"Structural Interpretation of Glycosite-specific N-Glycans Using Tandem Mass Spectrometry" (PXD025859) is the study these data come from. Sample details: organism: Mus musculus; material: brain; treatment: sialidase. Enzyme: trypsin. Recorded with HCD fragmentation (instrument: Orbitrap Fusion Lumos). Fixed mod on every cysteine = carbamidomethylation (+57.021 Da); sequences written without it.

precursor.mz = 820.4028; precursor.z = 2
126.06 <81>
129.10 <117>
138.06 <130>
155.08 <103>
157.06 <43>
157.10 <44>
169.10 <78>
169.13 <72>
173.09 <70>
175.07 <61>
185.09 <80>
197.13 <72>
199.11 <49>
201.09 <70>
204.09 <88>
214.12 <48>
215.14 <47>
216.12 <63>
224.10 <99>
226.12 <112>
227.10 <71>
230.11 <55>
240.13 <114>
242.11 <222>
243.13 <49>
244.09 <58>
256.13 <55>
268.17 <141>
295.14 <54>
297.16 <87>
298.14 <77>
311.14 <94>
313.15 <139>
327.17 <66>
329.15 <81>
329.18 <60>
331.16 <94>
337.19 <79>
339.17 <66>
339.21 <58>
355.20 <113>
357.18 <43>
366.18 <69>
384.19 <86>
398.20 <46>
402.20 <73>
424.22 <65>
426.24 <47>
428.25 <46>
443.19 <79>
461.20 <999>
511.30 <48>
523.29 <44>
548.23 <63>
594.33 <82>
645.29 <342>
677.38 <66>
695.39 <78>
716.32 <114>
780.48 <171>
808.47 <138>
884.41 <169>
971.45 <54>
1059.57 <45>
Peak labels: internal-AAP 240.13; b3-18 242.11; internal-ASP 256.13; internal-APV 268.17; b4-18 313.15; internal-ASPA 327.17; internal-SPGS 329.15; b4 331.16; internal-PAAP 337.19; internal-PSPG 339.17; internal-AAPV 339.21; internal-PVAS 355.20; b5-18 384.19; b5 402.20; internal-PAAPS 424.22; y6-18 443.19; y6 461.20; internal-PVASPA 523.29; y7 548.23; y8 645.29; y9 716.32; y11 884.41; y12 971.45
Candidate: ASTAAPVASPAAPSPGSSGG
Est. probability: 90%
Modified residues: none
Molecular formula: C68H110N20O27
Theoretical neutral mass: 1638.7849 Da
Explained intensity: 52%
Cleavages seen: 8 of 19
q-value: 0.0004
Source protein: Synapsin-1 (Syn1, O88935)
Organism: Mus musculus
Measured neutral mass: 1638.791 Da
Peptide ends: one end was not made by the enzyme
Order taken from the database: A1-A4, P6-A8, P10-A11, P15-G20